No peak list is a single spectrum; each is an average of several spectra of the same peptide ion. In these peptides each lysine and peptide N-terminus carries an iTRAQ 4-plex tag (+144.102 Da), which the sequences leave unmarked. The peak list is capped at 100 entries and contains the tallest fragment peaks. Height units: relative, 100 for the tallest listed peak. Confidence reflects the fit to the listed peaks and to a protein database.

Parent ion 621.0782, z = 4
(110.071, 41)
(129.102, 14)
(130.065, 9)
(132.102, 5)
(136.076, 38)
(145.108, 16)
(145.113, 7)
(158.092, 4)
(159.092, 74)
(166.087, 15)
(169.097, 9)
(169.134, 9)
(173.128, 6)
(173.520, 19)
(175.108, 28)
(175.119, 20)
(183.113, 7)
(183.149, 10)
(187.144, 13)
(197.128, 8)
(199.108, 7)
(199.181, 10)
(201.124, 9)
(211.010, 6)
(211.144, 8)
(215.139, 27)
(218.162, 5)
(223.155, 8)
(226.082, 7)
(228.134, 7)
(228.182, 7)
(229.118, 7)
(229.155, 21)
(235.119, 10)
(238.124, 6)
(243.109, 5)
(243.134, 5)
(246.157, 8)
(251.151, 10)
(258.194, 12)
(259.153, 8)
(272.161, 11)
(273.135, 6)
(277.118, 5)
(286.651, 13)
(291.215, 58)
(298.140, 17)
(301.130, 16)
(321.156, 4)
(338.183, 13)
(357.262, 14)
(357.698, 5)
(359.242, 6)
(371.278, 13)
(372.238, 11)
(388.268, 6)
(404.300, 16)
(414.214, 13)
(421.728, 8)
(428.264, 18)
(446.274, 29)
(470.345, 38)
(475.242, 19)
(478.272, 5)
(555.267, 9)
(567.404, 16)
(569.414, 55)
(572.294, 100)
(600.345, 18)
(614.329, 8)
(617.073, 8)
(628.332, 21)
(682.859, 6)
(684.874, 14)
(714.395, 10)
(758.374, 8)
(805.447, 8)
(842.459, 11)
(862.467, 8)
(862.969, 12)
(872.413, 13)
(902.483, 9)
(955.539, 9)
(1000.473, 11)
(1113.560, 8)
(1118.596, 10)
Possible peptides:
1. TLSPGNQLYHLIQNWPHYR [0.99]
Modifications: only the fixed ones
Molecular formula: C112[13C]3H169N32[15N]O29
Explained intensity: 53%
Explained peaks:
110.071 → imm. H
136.076 → imm. Y
145.108 → whole tag
158.092 → y1-NH3
159.092 → imm. W
173.128 → int LS-CO
175.119 → y1
183.113 → int LS-H2O
201.124 → int LS
218.162 → a1
223.155 → int HL-CO
235.119 → int PH
238.124 → y3²⁺
243.109 → int NQ
246.157 → b1
251.151 → int HL
273.135 → int YH-CO
286.651 → y4²⁺
301.130 → int YH
321.156 → y2-NH3
338.183 → y2
359.242 → b2
414.214 → int LYH
428.264 → b3-H2O
446.274 → b3
475.242 → y3
555.267 → y4-NH3
572.294 → y4
600.345 → b5
628.332 → b10²⁺
684.874 → b11²⁺
714.395 → b6
758.374 → y5
805.447 → b13²⁺
862.467 → b14²⁺
862.969 → b14²⁺ iso1
872.413 → y6
955.539 → b8
1000.473 → y7
1113.560 → y8
1118.596 → b9

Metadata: The sample was prepared from Plasmodium falciparum. Fragmentation technique: HCD.